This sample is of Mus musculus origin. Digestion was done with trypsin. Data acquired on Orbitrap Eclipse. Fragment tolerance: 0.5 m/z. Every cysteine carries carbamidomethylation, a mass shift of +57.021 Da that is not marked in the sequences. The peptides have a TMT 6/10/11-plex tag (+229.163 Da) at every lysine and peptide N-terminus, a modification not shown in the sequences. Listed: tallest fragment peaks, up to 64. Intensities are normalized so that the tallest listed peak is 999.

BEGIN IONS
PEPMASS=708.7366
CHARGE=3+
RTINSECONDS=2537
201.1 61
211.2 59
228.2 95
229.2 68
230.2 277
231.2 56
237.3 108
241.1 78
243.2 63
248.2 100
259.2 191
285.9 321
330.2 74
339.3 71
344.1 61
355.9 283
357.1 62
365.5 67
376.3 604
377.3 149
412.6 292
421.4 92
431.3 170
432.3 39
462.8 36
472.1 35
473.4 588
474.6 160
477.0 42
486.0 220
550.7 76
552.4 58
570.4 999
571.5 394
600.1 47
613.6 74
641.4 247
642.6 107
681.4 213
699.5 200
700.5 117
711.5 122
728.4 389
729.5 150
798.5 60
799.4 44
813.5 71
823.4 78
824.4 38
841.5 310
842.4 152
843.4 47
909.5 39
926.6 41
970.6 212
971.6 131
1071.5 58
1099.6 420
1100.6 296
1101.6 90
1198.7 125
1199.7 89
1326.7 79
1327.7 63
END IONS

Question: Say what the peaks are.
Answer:
m/z 376.3: y1
m/z 473.4: y2
m/z 237.3: y2++
m/z 570.4: y3
m/z 285.9: y3++
m/z 699.5: y4
m/z 798.5: y5
m/z 926.6: y6
m/z 344.1: b1
m/z 431.3: b2
m/z 641.4: b4
m/z 728.4: b5
m/z 841.5: b6
m/z 421.4: b6++
m/z 970.6: b7
m/z 486.0: b7++
m/z 1099.6: b8
m/z 1198.7: b9
m/z 1326.7: b10
m/z 552.4: y3-H2O
m/z 681.4: y4-H2O
m/z 909.5: y6-NH3
m/z 711.5: b5-NH3
m/z 813.5: a6
m/z 377.3: y1 isotope
m/z 432.3: b2 isotope
m/z 474.6: y2 isotope
m/z 571.5: y3 isotope
m/z 729.5: b5 isotope
m/z 842.4: b6 isotope
m/z 971.6: b7 isotope
m/z 1100.6: b8 isotope
m/z 1199.7: b9 isotope
m/z 1327.7: b10 isotope

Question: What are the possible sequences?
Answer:
#1 NSPLSIEEVQVEPPK (0.99)

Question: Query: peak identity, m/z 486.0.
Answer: m/z 486.0 = b7++; the first 7 residues (NSPLSIE), charge 2+.

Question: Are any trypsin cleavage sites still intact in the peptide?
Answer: Missed sites: 0.

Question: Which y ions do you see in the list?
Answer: y1, y2, y3, y4, y5 and y6.